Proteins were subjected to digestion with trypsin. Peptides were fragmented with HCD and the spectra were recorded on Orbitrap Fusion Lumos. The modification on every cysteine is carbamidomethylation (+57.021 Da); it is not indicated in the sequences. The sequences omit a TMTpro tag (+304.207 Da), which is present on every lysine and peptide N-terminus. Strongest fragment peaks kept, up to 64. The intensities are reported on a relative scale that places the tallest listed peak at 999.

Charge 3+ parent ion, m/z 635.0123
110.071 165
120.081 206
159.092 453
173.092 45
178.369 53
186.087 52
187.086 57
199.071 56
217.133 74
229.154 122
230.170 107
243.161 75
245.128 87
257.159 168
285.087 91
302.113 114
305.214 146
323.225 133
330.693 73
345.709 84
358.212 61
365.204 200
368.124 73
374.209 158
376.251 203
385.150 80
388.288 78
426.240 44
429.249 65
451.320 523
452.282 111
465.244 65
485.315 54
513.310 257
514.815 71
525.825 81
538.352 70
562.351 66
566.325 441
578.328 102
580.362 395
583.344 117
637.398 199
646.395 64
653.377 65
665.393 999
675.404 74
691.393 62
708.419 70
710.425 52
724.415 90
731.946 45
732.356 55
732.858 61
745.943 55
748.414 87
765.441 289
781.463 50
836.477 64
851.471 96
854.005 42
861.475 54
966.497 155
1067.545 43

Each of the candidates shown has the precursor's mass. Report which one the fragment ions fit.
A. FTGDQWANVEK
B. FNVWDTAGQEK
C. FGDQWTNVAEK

Candidate B, FNVWDTAGQEK.

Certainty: 99%
Matched peaks:
imm F 120.081
imm W 159.092
TA internal 173.092
GQ internal 186.087
WD internal 302.113
whole tag 305.214
y3-H2O 2+ 345.709
y1 451.320
b1 452.282
y2-H2O 562.351
b2 566.325
y2 580.362
a3 637.398
b3 665.393
y3-NH3 691.393
y3 708.419
y4-NH3 748.414
y4 765.441
y5 836.477
b4 851.471
b5 966.497
b6 1067.545